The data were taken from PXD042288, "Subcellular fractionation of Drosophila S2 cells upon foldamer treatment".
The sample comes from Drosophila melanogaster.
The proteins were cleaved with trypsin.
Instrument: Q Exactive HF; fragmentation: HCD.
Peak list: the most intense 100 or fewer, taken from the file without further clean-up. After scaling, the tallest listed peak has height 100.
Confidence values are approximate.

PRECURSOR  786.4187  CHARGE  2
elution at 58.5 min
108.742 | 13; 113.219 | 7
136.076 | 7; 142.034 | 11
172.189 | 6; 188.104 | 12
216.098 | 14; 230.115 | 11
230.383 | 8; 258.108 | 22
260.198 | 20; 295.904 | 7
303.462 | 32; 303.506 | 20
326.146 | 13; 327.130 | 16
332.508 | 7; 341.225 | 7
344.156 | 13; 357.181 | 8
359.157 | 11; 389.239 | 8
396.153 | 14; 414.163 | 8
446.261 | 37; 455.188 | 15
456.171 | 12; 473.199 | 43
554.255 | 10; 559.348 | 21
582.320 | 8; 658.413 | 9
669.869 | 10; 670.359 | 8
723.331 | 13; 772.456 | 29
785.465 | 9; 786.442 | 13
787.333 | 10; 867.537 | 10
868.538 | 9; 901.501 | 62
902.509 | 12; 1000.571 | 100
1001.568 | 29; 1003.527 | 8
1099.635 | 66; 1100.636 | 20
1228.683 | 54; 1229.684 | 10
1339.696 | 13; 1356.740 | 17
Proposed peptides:
1. NTQEVVENVIGELK	very strong, 99%
Mods: none; Error: +1.7 ppm; Explained intensity: 74%; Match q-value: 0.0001; Protein: AT21416p (Past1, Q8T8W3); Protein positions: 16-29
Fragment assignments: 188.104 a2, 216.098 b2, 230.115 int TQ, 258.108 int QE, 260.198 y2, 326.146 b3-H2O, 327.130 b3-NH3, 344.156 b3, 359.157 int TQE, 389.239 y3, 446.261 y4, 455.188 b4-H2O, 456.171 b4-NH3, 473.199 b4, 554.255 b5-H2O, 559.348 y5, 658.413 y6, 669.869 y12-H2O++, 670.359 y12-NH3++, 772.456 y7, 901.501 y8, 902.509 y8 M+1, 1000.571 y9, 1001.568 y9 M+1, 1099.635 y10, 1100.636 y10 M+1, 1228.683 y11, 1229.684 y11 M+1, 1356.740 y12